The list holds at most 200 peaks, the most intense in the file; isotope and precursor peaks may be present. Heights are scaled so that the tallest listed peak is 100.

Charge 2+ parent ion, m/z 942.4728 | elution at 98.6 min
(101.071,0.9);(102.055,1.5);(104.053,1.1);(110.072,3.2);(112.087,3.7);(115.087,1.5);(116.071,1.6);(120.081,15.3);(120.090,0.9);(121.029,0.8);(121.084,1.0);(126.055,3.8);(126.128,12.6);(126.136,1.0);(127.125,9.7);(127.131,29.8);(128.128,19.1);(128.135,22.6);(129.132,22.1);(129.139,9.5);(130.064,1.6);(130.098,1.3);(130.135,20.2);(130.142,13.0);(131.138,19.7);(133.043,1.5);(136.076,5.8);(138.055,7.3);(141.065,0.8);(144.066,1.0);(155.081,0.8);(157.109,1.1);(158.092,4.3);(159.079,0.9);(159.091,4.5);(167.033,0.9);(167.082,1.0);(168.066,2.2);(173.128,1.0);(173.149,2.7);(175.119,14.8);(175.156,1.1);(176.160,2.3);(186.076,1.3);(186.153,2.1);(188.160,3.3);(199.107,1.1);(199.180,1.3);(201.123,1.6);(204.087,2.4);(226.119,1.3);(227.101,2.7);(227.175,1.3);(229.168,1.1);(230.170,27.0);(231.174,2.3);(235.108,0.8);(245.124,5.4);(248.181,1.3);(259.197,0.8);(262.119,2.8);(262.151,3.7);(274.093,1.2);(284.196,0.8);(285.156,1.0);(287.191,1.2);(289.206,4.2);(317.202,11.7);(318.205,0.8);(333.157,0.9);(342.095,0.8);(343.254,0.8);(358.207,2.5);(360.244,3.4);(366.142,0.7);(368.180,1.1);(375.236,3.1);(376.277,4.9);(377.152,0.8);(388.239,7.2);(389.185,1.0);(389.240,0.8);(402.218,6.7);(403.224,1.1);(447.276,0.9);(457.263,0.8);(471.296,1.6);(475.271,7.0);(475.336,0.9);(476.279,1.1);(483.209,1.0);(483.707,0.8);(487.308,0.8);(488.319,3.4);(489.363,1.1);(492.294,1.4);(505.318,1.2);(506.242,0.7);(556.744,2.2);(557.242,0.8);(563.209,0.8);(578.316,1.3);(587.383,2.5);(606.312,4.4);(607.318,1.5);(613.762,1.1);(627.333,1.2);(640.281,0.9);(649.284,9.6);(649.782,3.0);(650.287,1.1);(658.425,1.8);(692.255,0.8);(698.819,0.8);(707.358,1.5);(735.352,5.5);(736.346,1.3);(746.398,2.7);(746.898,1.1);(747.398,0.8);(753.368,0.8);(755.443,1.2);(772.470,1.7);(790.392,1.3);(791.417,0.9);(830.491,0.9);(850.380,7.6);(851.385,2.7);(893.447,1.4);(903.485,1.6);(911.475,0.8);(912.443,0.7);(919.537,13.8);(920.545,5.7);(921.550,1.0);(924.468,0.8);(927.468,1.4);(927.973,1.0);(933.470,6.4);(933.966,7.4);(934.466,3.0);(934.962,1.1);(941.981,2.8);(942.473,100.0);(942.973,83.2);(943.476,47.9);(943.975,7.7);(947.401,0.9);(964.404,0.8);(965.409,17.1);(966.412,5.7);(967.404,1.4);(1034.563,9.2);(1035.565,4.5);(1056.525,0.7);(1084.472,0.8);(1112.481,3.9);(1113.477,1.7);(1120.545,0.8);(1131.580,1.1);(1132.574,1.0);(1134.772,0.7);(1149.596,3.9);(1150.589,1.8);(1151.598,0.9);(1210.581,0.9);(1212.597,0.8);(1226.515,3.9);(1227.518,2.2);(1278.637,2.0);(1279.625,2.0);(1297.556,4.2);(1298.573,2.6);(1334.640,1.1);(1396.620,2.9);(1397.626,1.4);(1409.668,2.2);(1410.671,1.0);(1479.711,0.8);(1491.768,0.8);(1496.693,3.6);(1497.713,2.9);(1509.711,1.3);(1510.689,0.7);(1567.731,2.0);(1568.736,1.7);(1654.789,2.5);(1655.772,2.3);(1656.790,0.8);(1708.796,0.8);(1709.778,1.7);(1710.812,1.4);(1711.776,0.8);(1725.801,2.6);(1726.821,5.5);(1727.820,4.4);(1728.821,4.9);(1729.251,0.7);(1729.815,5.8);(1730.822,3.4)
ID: (tmt)-SASMEDDFNAVLLSR
Probability: 99%
Mass error: +0.7 ppm | Share of listed intensity explained: 79% | Observed mass: 1882.931 Da | Residues whose order the peaks leave open: none
Peak identities: {"942.473": "precursor(2+)", "942.973": "precursor(2+) M+1", "943.476": "precursor(2+) M+2", "127.131": "reporter ion", "230.170": "tag ion", "128.135": "reporter ion", "129.132": "reporter ion", "130.135": "reporter ion", "131.138": "reporter ion", "128.128": "reporter ion", "965.409": "b7", "120.081": "imm(F)", "175.119": "y1", "919.537": "y8", "130.142": "reporter ion", "126.128": "reporter ion", "317.202": "b1", "127.125": "reporter ion", "129.139": "reporter ion", "1034.563": "y9", "943.975": "precursor(2+) M+3", "850.380": "b6", "933.966": "precursor-H2O(2+) M+1", "388.239": "b2", "475.271": "b3", "933.470": "precursor-H2O(2+)", "966.412": "b7 M+1", "920.545": "y8 M+1", "735.352": "b5", "245.124": "y2-NH3", "1035.565": "y9 M+1", "606.312": "b4", "158.092": "y1-NH3", "1297.556": "b10", "289.206": "a1", "1226.515": "b9", "1112.481": "b8", "1149.596": "y10", "112.087": "imm(R-NH3)", "262.151": "y2", "1496.693": "y13", "360.244": "a2", "488.319": "y4", "375.236": "y3", "934.466": "precursor-H2O(2+) M+2", "1396.620": "b11", "262.119": "int FN", "851.385": "b6 M+1", "587.383": "y5", "358.207": "y3-NH3", "231.174": "tag ion M+1", "1409.668": "y12", "1227.518": "b9 M+1", "1278.637": "y11", "1567.731": "y14", "658.425": "y6", "1150.589": "y10 M+1", "772.470": "y7", "1113.477": "b8 M+1", "1568.736": "y14 M+1", "471.296": "y4-NH3", "201.123": "int LS", "102.055": "imm(E)", "607.318": "b4 M+1", "707.358": "a5", "1397.626": "b11 M+1", "578.316": "a4", "1509.711": "b12", "227.175": "int LL", "199.180": "int LL-CO", "755.443": "y7-NH3", "476.279": "b3 M+1", "1131.580": "y10-H2O", "934.962": "precursor-H2O(2+) M+3", "104.053": "imm(M)", "157.109": "y1-H2O", "1132.574": "y10-H2O M+1", "173.128": "int LS-CO", "921.550": "y8 M+2", "126.136": "reporter ion", "1410.671": "y12 M+1", "285.156": "int NAV", "121.084": "imm(F) M+1", "333.157": "int FNA", "947.401": "b7-H2O", "447.276": "a3", "1151.598": "y10 M+2", "318.205": "b1 M+1", "284.196": "int AVL", "389.240": "b2 M+1", "457.263": "b3-H2O"}

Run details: Sample from Canis lupus familiaris. Digest: trypsin. Instrument used: Q Exactive Plus.